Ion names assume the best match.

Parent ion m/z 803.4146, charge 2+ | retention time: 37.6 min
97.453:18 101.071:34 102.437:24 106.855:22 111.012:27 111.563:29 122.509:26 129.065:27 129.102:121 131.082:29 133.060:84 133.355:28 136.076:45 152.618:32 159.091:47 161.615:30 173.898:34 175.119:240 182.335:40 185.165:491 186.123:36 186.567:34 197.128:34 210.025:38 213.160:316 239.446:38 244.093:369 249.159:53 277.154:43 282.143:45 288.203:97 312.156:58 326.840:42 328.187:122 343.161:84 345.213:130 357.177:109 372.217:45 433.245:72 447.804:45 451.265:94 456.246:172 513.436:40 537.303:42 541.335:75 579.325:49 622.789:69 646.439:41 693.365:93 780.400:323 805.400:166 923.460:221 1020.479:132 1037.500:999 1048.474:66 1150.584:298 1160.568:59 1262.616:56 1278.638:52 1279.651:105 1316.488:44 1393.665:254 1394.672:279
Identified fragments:
mz,ion
175.119,y1 +R
288.203,y2 +I
451.265,y3 +Y
579.325,y4 +Q
693.365,y5 +N
780.400,y6 +S
923.460,y7 +E[+14.0157]
1037.500,y8 +N
1150.584,y9 +I
1278.638,y10 +Q
1393.665,y11 +D
213.160,b2 +LV
328.187,b3 +D
456.246,b4 +Q
1020.479,y8-NH3
185.165,a2
244.093,int DQ
249.159,int YI-CO
277.154,int YI
343.161,int VDQ
357.177,int DQI
101.071,immonium Q
136.076,immonium Y
1394.672,y11 13C
Top hit: LVDQINE[+14.0157]SNQYIR, 0.90
Modifications: methylation on E7
Elemental formula: C69H112N20O24
Matched intensity: 71%
Bonds covered: 11 of 12
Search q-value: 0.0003
Observed mass: 1604.815 Da

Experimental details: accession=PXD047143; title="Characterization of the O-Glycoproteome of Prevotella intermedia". The sample was taken from Prevotella intermedia ATCC 25611 = DSM 20706. Recorded for this sample: strain: ATCC 25611. enzyme=trypsin. The mass spectrometer was Orbitrap Fusion Lumos.